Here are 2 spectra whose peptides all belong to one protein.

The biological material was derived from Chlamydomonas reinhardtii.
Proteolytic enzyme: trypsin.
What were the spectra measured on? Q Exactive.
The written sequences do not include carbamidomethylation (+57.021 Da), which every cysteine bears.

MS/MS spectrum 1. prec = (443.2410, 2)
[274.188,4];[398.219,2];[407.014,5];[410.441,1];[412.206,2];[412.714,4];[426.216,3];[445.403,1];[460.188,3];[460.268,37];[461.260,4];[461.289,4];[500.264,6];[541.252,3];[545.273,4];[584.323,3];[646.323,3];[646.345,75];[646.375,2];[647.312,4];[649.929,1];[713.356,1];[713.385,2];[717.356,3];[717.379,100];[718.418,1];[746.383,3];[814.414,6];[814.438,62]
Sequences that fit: {"APAWWVR": "very high"}
Matched peaks:
274.188 → y2
398.219 → a4
426.216 → b4
460.268 → y3
646.345 → y4
717.379 → y5
814.438 → y6

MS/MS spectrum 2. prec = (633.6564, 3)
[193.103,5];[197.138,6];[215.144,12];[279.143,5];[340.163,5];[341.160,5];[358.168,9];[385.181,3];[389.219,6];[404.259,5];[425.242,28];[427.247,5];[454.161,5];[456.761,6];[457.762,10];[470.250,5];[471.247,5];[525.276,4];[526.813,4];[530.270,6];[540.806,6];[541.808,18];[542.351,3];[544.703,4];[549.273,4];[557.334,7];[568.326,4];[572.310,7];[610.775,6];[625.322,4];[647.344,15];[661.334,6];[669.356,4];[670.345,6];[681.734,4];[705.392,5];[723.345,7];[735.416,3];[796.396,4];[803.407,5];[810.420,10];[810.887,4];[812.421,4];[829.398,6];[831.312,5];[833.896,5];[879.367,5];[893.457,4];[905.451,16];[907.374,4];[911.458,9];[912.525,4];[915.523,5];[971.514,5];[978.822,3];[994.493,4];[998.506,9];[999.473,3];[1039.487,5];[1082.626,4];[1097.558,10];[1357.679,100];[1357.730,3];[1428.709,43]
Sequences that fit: {"ELDLAPYVSTYGADRTK": "very high"}
Matched peaks:
358.168 → b3
404.259 → y3
471.247 → b4
549.273 → y10²⁺
572.310 → y5-H2O
647.344 → y6
670.345 → y12-H2O²⁺
810.420 → y7
893.457 → y8-H2O
911.458 → y8
998.506 → y9
1097.558 → y10
1357.679 → y12
1428.709 → y13

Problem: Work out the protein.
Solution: Uncharacterized protein (CHLRE_02g077200v5, A0A2K3E093).

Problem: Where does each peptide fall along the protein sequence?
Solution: ELDLAPYVSTYGADRTK (102-118), APAWWVR (146-152).

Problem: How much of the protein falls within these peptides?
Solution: 24 of 273 residues, which is 9%.